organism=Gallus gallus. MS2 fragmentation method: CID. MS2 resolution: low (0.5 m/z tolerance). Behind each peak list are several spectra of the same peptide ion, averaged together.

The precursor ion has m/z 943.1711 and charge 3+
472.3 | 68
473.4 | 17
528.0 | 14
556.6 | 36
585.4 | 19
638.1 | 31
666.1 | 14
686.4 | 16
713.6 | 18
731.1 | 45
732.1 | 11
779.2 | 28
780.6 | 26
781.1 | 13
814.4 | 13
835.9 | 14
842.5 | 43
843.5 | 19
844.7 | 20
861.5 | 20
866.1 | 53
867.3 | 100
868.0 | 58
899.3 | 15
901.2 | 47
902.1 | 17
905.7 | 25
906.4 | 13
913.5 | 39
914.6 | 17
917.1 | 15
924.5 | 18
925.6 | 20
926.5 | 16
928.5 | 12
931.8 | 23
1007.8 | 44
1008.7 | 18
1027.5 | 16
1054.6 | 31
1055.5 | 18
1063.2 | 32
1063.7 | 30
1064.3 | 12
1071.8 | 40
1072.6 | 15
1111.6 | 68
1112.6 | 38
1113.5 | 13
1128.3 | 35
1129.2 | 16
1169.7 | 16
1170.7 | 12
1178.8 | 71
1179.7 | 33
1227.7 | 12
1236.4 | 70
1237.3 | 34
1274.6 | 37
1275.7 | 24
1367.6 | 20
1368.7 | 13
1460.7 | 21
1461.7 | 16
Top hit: LDKDTLQNVLQVWYGPDEKIPSIR
Certainty: 99%
Modifications: none; Calculated monoisotopic mass: 2826.4916 Da; Matched intensity: 61%; Bond coverage: 18 of 23; From protein: Vitellogenin-1 (VTG1, P87498); Residues: 743-766
Interpreted peaks: y4 (472.3) | y5 (585.4) | y6 (713.6) | y7 (842.5) | y9 (1054.6) | y9 2+ (528.0) | y10 (1111.6) | y11 (1274.6) | y11 2+ (638.1) | y12 (1460.7) | y12 2+ (731.1) | y13 2+ (780.6) | y14 2+ (844.7) | y15 2+ (901.2) | y17 2+ (1007.8) | y18 2+ (1071.8) | y19 2+ (1128.3) | y21 2+ (1236.4) | y22 3+ (867.3) | y23 3+ (905.7) | b6 (686.4) | b7 (814.4) | b8 (928.5) | b9 (1027.5) | b20-H2O 2+ or y20-H2O 2+ (1169.7) | y20 2+ or b20 2+ (1178.8) | y4 iso1 (473.4) | y7 iso1 (843.5) | y9 iso1 (1055.5) | y10 iso1 (1112.6) | y11 iso1 (1275.7) | y12 iso1 (1461.7)